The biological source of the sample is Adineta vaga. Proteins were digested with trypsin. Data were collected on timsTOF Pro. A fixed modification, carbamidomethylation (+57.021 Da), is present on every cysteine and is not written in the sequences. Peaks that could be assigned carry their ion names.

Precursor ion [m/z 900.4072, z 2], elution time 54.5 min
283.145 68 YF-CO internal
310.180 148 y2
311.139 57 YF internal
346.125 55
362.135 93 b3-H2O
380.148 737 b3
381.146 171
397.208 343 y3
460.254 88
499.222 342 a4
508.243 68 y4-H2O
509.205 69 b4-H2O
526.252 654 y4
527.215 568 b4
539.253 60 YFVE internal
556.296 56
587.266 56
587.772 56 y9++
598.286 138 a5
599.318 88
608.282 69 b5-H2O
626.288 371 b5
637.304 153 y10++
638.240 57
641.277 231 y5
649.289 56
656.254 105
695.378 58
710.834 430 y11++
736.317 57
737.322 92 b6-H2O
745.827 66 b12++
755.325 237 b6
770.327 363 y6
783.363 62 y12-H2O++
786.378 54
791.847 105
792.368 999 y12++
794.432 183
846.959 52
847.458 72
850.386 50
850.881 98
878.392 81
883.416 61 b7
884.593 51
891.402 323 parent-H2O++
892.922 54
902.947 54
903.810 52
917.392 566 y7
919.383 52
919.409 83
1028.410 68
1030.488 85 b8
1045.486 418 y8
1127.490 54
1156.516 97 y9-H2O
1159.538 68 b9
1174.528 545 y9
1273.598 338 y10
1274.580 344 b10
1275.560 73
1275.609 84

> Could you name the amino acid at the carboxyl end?
K, lysine.

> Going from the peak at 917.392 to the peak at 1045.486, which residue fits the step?
Between the peaks lies a gap of 128.094, matching lysine (K), for which the residue mass is 128.095.

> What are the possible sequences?
TDYFVEKFEDESYK
Estimated confidence: 99%
Competing matches: none found

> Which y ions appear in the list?
y2, y3, y4, y5, y6, y7, y8, y9, y10, y11 and y12.

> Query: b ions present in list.
b3, b4, b5, b6, b7, b8, b9, b10 and b12.

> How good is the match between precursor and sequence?
We calculate m/z 900.4042, so the error is +3.4 ppm.